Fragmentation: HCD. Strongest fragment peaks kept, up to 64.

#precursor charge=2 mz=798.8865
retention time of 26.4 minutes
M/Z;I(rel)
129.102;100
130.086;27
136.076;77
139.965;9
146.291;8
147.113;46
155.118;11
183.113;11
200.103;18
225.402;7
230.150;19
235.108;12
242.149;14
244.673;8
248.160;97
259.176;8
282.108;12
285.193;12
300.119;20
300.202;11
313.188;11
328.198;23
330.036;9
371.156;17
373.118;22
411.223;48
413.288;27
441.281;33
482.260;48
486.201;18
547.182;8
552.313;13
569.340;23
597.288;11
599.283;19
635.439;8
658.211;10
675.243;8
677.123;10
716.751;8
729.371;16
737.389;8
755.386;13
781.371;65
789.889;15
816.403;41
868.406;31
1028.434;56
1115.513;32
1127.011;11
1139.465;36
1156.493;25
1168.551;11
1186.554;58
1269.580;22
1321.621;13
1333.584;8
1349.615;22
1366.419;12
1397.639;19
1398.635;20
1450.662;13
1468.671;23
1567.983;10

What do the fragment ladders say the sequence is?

The neutral mass of the precursor (m/z 798.8865, 2+) is 1595.758 Da.

Start at 19.018 (water plus a proton) and follow the y series from the C-terminus:
y1 147.113: +128.095 = K
y2 248.160: +101.047 = T
y3 411.223: +163.063 = Y
y4 482.260: +71.037 = A
y5 597.288: +115.028 = D
y7 781.371: +184.083 = a gap, perhaps P + S
y8 868.406: +87.035 = S
y9 1028.434: +160.028 = C(+57.02)
y10 1156.493: +128.059 = Q
y11 1269.580: +113.087 = L/I
y 1397.639: +128.059 = a gap, perhaps Q, or A + G
y 1468.671: +71.032 = A
MH+ - last y ion: 128.09 = K

With a proton (1.007) as the starting point, the b ladder from the N-terminus reads:
b 328.198: +327.191 = residues not identified by this step
b 441.281: +113.083 = L/I
b 569.340: +128.059 = Q
b 729.371: +160.031 = C(+57.02)
b 816.403: +87.032 = S
b 1115.513: +299.110 = residues not identified by this step
b 1186.554: +71.041 = A
b 1349.615: +163.061 = Y
b 1450.662: +101.047 = T
(MH+ - H2O) less the final b ion: 128.09 = K

From these steps alone: KA[gap 128.059]LQC[Carbamidomethyl]S[gap 184.083]DAYTK. Read L as L or I.

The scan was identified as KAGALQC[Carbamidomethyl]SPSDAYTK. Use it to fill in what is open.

128.059 Da is GA, whose residues add up to 128.059.
184.083 Da is PS, whose residues add up to 184.085.
Calculated mass 1595.761 Da; observed 1595.758 Da.

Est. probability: 0.99
Interpreted peaks: {"y1-H2O": 129.10, "y1-NH3": 130.09, "imm Y": 136.08, "y1": 147.11, "b2-NH3": 183.11, "internal AGA": 200.10, "y2-H2O": 230.15, "internal AY": 235.11, "internal LQ": 242.15, "y2": 248.16, "internal PSD-H2O": 282.11, "internal PSD": 300.12, "a4": 300.20, "internal ALQ": 313.19, "b4": 328.20, "internal PSDA": 371.16, "y3": 411.22, "a5": 413.29, "b5": 441.28, "y4": 482.26, "b6-NH3": 552.31, "b6": 569.34, "y5": 597.29, "b7": 729.37, "y7": 781.37, "p-H2O^2": 789.89, "b8": 816.40, "y8": 868.41, "y9": 1028.43, "b11": 1115.51, "y10-NH3": 1139.47, "y10": 1156.49, "b12-H2O": 1168.55, "b12": 1186.55, "y11": 1269.58, "a13": 1321.62, "b13": 1349.62, "y13": 1397.64, "y13 iso1": 1398.64, "b14": 1450.66, "y14": 1468.67}